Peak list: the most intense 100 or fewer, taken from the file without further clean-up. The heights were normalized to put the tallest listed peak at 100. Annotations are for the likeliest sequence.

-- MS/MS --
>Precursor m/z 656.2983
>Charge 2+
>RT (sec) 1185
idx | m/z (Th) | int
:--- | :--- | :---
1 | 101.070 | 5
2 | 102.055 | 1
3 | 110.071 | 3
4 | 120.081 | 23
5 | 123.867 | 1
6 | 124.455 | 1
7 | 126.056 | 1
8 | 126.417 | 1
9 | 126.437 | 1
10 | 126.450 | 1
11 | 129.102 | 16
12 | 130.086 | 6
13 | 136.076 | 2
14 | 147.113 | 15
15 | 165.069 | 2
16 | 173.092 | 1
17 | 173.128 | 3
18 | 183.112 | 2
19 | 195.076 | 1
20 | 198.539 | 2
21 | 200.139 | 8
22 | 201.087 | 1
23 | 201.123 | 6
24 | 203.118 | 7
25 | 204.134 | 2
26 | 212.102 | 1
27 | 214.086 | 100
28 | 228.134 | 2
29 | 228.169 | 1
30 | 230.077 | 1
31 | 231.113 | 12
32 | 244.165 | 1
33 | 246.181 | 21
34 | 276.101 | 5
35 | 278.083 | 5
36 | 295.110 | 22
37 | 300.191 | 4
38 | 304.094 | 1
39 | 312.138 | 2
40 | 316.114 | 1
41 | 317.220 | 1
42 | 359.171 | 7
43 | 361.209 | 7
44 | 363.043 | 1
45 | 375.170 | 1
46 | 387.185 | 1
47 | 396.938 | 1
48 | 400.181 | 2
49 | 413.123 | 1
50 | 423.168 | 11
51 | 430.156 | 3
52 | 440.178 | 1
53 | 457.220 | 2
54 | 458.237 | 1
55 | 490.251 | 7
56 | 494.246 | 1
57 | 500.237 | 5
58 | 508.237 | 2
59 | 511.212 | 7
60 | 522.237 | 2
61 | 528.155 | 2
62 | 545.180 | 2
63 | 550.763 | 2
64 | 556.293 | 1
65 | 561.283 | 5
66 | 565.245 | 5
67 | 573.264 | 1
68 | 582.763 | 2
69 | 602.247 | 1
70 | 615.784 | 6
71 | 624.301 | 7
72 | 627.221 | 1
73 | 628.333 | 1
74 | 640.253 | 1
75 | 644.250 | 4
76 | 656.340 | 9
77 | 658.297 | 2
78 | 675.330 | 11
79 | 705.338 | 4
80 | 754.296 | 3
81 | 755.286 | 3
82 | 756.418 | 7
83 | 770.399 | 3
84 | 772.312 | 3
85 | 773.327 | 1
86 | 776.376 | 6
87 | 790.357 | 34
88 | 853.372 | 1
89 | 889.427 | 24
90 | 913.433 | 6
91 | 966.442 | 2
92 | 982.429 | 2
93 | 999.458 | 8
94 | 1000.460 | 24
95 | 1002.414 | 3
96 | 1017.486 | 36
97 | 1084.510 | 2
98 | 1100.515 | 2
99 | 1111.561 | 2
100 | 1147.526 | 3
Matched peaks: 101.070 is imm. Q | 102.055 is imm. E | 120.081 is imm. F | 129.102 is y(1)-H2O | 130.086 is y(1)-NH3 | 147.113 is y(1) | 173.092 is int(AE-CO) | 200.139 is int(QV-CO) | 201.087 is int(AE) | 228.134 is int(QV) | 228.169 is y(2)-H2O | 230.077 is int(DN) | 231.113 is b(2)-CH4SO | 246.181 is y(2) | 276.101 is int(M(ox)Q) | 295.110 is b(2) | 316.114 is int(AED) | 359.171 is b(3)-CH4SO | 361.209 is y(3) | 375.170 is int(M(ox)QV) | 400.181 is int(VDNA) | 423.168 is b(3) | 430.156 is int(DNAE) | 458.237 is b(4)-CH4SO | 490.251 is y(4) | 494.246 is a(4) | 500.237 is y(9)-H2O^2+ | 522.237 is b(4) | 550.763 is y(10)-CH4SO^2+ | 561.283 is y(5) | 573.264 is b(5)-CH4SO | 582.763 is y(10)^2+ | 624.301 is precursor-CH4SO^2+ | 658.297 is y(6)-NH3 | 675.330 is y(6) | 773.327 is y(7)-NH3 | 790.357 is y(7) | 889.427 is y(8) | 1000.460 is y(9)-NH3 | 1002.414 is b(9)-CH4SO | 1017.486 is y(9) | 1100.515 is y(10)-CH4SO
Sequences that fit:
1. FM(ox)QVDNAEDVK: 0.99
Molecular formula: C55H86N14O21S; Explained intensity: 57%; Bonds covered: 10 of 10; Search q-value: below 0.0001; Source protein: Inositol hexakisphosphate and diphosphoinositol-pentakisphosphate kinase (SMACR_07378, A0A8S8ZM47); Location: 709-719; Species: Sordaria macrospora; Neutral mass: 1310.582 Da; Order not shown by the fragments: none
Looks chimeric with: TVVVHAGTDDLGK, 2+, precursor 656.35. Ions: 201.123 is b(2) | 204.134 is y(2) | 300.191 is b(3) | 317.220 is y(3) | 705.338 is y(7) | 776.376 is y(8) | 913.433 is y(9)

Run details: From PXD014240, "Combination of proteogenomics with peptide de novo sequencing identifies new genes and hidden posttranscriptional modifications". The sample originates from Sordaria macrospora. Conditions of this sample: strain: R19027 (wild type); genotype: wild type; genome: PRJNA391581; material: mycelium; time: 7 days; medium: BMM liquid medium; method: trypsin digestion, pH 8. The sample was digested using trypsin.